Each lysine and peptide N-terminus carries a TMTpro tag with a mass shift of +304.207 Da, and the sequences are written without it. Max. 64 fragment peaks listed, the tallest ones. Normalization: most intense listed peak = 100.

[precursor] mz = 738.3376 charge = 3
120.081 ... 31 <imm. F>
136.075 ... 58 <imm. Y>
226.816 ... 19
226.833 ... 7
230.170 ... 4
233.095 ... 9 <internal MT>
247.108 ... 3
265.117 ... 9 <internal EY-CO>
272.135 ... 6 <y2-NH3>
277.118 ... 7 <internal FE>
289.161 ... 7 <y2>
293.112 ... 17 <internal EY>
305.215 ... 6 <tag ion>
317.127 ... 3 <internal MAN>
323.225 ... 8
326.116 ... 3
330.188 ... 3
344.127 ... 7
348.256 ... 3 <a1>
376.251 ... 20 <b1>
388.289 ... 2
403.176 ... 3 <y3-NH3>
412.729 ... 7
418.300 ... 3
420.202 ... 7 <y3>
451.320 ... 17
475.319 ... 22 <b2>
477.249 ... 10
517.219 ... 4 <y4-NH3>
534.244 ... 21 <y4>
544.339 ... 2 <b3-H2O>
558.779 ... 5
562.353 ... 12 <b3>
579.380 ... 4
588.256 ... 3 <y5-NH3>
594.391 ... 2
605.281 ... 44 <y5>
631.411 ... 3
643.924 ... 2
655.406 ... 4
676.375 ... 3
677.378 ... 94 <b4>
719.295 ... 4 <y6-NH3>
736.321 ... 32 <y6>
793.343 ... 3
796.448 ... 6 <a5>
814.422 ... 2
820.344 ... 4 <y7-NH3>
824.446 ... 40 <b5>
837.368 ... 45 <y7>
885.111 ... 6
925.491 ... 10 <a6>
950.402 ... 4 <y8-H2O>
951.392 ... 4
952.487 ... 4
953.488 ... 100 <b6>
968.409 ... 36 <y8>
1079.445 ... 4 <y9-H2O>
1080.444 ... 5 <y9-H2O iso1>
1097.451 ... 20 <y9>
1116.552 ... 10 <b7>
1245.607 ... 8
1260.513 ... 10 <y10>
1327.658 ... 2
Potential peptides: {"AVSDFEYEMTMANMNR": "99%"}
Chemical formula: C87[13C]7H146N22[15N]2O31S3
Calculated monoisotopic mass: 2211.9924 Da
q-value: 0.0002
Neutral mass: 2211.991 Da

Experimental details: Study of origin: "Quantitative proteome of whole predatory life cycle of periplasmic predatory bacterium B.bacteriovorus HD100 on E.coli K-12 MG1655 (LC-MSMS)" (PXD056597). Derived from Bdellovibrio bacteriovorus HD100. Recorded for this sample: strain: HD100 and K-12 MG1655; material: cell pellet; genotype: wild type; medium: Ca/HEPES buffer. Protein digestion was performed with trypsin. Instrument: Orbitrap Fusion Lumos.